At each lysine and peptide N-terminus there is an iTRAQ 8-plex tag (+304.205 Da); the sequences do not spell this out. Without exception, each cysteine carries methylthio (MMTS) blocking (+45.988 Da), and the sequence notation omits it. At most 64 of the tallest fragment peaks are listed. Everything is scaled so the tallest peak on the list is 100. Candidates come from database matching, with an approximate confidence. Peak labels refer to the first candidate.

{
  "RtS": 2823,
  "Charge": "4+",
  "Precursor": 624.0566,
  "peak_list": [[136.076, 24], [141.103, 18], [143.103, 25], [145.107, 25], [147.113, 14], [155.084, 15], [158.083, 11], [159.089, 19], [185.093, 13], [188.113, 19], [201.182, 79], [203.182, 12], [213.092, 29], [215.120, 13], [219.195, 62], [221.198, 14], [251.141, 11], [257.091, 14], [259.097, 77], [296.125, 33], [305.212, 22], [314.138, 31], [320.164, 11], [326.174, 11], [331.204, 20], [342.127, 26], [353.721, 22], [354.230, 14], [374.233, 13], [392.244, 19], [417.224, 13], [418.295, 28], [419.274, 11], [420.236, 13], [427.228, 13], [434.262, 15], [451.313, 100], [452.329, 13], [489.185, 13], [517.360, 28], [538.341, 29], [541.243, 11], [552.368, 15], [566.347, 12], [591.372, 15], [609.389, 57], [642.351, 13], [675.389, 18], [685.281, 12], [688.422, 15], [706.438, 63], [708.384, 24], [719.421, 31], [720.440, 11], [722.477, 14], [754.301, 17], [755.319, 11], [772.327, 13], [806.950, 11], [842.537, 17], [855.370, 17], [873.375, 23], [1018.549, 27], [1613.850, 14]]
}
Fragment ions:
- 451.313: y1
- 552.368: y2
- 609.389: y3
- 706.438: y4
- 353.721: y4 2+
- 392.244: b1
- 541.243: b2
- 772.327: b5
- 873.375: b6
- 591.372: y3-H2O
- 688.422: y4-H2O
- 855.370: b6-H2O
- 342.127: internal PDE
- 305.212: cleaved tag
Best hit: SCGSSTPDEFPTDIPGTK (confidence 90%)
Molecular formula: C92[13C]14H169N25[15N]2O37S2; Intensity explained: 29%; Cleavages seen: 8 of 17; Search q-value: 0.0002; Source protein: Eukaryotic translation initiation factor 2 subunit 3 (EIF2S3, P41091); Organism: Homo sapiens; Residues whose order the peaks leave open: G3-S5, P7-I14

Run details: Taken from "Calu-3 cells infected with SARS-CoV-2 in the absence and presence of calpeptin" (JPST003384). The sample was obtained from Homo sapiens. Recorded for this sample: strain: Calu-3; material: cells. Proteins were digested with trypsin. Spectra were acquired on TripleTOF 5600.